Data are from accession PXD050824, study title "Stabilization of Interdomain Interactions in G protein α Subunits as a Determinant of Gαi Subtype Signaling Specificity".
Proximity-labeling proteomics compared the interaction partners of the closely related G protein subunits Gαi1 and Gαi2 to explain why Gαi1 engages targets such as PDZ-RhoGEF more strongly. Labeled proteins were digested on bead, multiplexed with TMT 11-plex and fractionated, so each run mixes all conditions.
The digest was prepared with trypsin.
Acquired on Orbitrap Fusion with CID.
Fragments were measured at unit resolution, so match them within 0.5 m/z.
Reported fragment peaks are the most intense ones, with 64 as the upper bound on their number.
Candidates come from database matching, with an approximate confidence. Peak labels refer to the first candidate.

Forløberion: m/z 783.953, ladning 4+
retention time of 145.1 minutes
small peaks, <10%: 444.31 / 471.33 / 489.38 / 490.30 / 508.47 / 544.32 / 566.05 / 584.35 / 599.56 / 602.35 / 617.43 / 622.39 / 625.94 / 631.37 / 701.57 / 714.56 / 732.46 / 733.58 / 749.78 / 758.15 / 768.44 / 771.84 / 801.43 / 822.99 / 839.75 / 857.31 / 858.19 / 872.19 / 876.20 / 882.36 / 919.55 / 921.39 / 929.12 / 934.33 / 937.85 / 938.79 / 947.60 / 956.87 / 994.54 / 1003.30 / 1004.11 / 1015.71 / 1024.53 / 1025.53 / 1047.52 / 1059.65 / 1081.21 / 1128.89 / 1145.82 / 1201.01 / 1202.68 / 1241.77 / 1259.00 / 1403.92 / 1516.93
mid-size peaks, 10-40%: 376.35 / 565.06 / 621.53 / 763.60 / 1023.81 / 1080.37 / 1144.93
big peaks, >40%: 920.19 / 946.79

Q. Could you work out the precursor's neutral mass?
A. The expression (m/z − 1.00728) × 4 evaluates to 3131.783 Da.

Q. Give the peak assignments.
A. 376.35 (y1), 444.31 (b2), 471.33 (y2-H2O), 489.38 (y2), 490.30 (y2 M+1), 565.06 (b9^2), 602.35 (b4), 617.43 (y3), 621.53 (b10^2), 701.57 (b5), 732.46 (y4), 920.19 (b23^3), 937.85 (y14-H2O^2 or y14-NH3^2), 946.79 (y14^2), 1003.30 (y15^2), 1015.71 (b8), 1023.81 (b17^2), 1059.65 (y16^2), 1080.37 (b18^2), 1144.93 (b19^2), 1241.77 (b10)

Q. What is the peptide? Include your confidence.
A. [+229.1629]-TISAVGEQLLPTVEHLQLELDQLK[+229.1629] (prob. 0.99)

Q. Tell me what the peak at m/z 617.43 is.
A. m/z 617.43 is labelled y3, which refers to the last 3 residues (QLK), charge 1+.

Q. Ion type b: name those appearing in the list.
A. b2, b4, b5, b8, b9, b10, b17, b18, b19 and b23.

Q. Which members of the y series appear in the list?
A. y1, y2, y3, y4, y14, y15 and y16.